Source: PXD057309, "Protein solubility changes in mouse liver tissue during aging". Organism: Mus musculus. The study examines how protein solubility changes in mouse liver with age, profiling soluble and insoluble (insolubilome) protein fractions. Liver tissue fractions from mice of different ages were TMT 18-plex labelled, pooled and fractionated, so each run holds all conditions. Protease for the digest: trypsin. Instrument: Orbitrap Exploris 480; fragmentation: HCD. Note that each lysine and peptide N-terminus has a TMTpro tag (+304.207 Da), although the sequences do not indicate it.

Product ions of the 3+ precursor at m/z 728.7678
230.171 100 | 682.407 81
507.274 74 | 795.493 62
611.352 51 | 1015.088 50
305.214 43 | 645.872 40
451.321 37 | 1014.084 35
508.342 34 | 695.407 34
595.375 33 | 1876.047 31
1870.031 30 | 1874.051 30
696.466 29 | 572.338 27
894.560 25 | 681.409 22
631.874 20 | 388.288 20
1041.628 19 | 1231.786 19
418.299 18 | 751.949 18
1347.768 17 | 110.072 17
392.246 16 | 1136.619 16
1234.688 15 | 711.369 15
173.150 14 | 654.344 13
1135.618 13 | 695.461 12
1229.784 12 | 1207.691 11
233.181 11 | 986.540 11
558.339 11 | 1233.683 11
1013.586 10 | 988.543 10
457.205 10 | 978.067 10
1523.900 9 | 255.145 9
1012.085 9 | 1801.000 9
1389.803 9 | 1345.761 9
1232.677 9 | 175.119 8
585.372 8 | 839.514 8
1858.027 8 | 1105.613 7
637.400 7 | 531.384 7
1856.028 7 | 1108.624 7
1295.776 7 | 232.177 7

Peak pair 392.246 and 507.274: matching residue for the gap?
Observed 115.028, residue mass 115.027, matched to aspartate (D).

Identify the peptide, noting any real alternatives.
SDFGKFVLSSGK, probability 99%

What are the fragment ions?
ion	m/z
y4	682.407
b2	507.274
y5	795.493
cleaved tag	305.214
b6^2+	645.872
y1	451.321
y2	508.342
b7^2+	695.407
y3	595.375
b5^2+	572.338
y6	894.560
y7	1041.628
b8^2+	751.949
b1	392.246
b4	711.369
b3	654.344
b7	1389.803
y10^2+	839.514
FGK internal	637.400

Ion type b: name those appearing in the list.
b1, b2, b3, b4, b5, b6, b7 and b8.

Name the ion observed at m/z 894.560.
Identity of m/z 894.560: y6 - the last 6 residues (VLSSGK), charge 1+.

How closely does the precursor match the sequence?
Calculated m/z: 728.7663; error: +2.0 ppm.

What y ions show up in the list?
y1, y2, y3, y4, y5, y6, y7 and y10.